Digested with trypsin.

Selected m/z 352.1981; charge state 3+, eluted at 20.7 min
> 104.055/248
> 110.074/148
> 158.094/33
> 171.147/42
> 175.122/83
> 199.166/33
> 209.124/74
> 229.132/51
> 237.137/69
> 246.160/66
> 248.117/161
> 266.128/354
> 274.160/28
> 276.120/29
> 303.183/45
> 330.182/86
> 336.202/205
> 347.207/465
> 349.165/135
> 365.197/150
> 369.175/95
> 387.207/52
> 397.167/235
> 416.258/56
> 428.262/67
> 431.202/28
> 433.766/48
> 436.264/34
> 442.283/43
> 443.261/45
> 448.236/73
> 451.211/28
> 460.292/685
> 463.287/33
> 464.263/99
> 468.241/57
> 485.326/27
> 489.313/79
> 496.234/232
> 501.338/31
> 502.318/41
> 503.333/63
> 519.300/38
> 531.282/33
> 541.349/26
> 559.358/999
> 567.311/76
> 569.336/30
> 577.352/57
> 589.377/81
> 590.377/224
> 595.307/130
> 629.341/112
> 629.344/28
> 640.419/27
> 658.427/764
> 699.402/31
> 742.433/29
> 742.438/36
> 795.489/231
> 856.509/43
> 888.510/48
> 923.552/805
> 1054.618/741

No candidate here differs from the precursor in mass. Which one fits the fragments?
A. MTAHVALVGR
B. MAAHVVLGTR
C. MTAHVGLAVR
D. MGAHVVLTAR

Answer D: MGAHVVLTAR.

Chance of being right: 0.99
Fragment assignments: 175.122 (y1), 246.160 (y2), 347.207 (y3), 460.292 (y4), 559.358 (y5), 658.427 (y6), 795.489 (y7), 433.766 (y8(2+)), 923.552 (y9), 397.167 (b4), 496.234 (b5), 595.307 (b6), 158.094 (y1-NH3), 229.132 (y2-NH3), 330.182 (y3-NH3), 442.283 (y4-H2O), 443.261 (y4-NH3), 541.349 (y5-H2O), 640.419 (y6-H2O), 369.175 (a4), 468.241 (a5), 567.311 (a6), 237.137 (int(HV)), 266.128 (int(GAH)), 365.197 (int(GAHV)), 104.055 (immonium M), 110.074 (immonium H)